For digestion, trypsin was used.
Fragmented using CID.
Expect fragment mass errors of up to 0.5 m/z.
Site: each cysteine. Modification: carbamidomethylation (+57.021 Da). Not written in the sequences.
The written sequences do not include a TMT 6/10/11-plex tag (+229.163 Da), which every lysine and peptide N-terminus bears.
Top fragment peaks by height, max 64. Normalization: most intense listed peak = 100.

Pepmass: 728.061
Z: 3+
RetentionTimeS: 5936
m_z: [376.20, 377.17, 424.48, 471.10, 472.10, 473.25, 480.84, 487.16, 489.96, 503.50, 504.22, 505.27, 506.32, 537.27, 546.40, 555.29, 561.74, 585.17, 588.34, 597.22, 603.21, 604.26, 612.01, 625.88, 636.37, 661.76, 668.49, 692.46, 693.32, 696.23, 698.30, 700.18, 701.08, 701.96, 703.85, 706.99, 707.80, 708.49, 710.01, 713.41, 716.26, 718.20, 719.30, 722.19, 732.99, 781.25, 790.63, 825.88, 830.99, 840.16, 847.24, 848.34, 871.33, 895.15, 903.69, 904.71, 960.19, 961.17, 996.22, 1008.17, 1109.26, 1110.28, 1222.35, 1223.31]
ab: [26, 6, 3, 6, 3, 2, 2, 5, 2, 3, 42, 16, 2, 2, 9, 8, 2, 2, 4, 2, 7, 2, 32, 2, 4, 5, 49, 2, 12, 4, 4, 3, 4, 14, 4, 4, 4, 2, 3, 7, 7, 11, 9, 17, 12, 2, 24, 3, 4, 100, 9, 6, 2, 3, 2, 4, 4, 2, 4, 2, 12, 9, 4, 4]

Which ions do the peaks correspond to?
y1 +K = 376.20, y2 +Q = 504.22, y3 +V = 603.21, y4 +D = 718.20, y5 +E = 847.24, y7++ +LL = 537.27, b4 = 693.32, b6 +DS = 895.15, b7 +T = 996.22, b8 +I = 1109.26, b8++ = 555.29, b9 +L = 1222.35, b9++ = 612.01, b10++ +L = 668.49, b11++ +E = 732.99, b12++ +D = 790.63, b13++ +V = 840.16, y2-NH3 = 487.16, b8-H2O++ = 546.40, precursor-H2O+++ = 722.19, y1 M+1 = 377.17, y2 M+1 = 505.27, y3 M+1 = 604.26, y5 M+1 = 848.34, b8 M+1 = 1110.28, b9 M+1 = 1223.31

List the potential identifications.
1. NTM(ox)TDSTILLEDVQK (prob. 99%)